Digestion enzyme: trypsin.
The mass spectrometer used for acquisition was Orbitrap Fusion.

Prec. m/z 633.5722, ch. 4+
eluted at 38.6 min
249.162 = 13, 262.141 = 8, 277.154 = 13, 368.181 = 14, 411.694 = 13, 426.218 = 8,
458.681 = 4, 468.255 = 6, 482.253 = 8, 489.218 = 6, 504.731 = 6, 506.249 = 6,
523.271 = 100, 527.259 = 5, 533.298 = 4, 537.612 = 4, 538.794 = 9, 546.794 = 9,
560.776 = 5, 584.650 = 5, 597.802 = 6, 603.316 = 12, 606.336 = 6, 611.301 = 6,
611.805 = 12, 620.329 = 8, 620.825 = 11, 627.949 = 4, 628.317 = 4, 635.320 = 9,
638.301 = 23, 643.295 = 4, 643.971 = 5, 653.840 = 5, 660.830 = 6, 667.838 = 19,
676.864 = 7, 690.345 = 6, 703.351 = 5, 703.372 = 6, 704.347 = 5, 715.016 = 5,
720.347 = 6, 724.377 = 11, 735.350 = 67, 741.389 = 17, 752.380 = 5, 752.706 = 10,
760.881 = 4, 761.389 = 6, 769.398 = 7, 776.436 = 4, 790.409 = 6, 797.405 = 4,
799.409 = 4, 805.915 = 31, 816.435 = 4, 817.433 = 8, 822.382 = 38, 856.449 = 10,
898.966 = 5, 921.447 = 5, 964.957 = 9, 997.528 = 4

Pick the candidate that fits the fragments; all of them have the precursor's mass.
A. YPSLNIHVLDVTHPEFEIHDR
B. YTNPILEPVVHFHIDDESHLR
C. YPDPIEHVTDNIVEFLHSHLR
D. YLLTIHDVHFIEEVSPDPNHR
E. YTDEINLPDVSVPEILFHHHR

Choose D, YLLTIHDVHFIEEVSPDPNHR.

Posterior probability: 0.99
What each peak is: 249.162 (a2), 262.141 (y4²⁺), 277.154 (b2), 368.181 (y6²⁺), 411.694 (y7²⁺), 426.218 (y3), 489.218 (internal HDVH), 506.249 (y4-NH3), 523.271 (y4), 527.259 (internal HFIE), 537.612 (b13³⁺), 546.794 (b9²⁺), 620.329 (b10²⁺), 620.825 (b10²⁺ M+1), 638.301 (y5), 643.295 (y16³⁺), 676.864 (b11²⁺), 720.347 (y12²⁺), 735.350 (y6), 741.389 (b12²⁺), 752.380 (y19³⁺), 805.915 (b13²⁺), 822.382 (y7), 856.449 (b7), 898.966 (b15²⁺), 921.447 (y8)